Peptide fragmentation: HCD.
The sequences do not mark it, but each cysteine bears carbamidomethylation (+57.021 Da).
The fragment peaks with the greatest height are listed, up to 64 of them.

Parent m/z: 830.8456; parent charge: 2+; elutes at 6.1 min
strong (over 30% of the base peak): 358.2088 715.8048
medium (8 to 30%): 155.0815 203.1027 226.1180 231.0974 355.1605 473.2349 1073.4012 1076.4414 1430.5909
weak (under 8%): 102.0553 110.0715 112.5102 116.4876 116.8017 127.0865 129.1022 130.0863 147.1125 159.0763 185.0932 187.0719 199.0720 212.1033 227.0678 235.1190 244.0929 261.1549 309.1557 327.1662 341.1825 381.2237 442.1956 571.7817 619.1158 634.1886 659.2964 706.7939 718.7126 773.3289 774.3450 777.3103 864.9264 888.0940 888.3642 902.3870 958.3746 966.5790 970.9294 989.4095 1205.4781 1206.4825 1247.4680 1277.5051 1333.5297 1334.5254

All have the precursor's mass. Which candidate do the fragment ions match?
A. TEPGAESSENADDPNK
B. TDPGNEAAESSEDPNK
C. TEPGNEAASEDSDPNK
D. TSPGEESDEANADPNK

Candidate A. b and y ions with a match: 15 for A, 4 for B, 8 for C and 4 for D.

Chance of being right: 0.90
Fragment matches: 102.0553 is imm. E, 127.0865 is int. PG-CO, 129.1022 is y1-H2O, 130.0863 is y1-NH3, 147.1125 is y1, 155.0815 is int. PG, 159.0763 is int. AD-CO, 187.0719 is int. AD, 203.1027 is a2, 212.1033 is int. PN, 226.1180 is int. PGA, 231.0974 is b2, 244.0929 is int. EN, 261.1549 is y2, 341.1825 is y3-NH3, 355.1605 is int. EPGA, 358.2088 is y3, 473.2349 is y4, 659.2964 is y6, 706.7939 is y14-H2O^2+, 715.8048 is y14^2+, 773.3289 is y7, 888.3642 is b9, 902.3870 is y8, 989.4095 is y9, 1076.4414 is y10, 1205.4781 is y11, 1206.4825 is y11 isotope, 1333.5297 is y13, 1334.5254 is y13 isotope, 1430.5909 is y14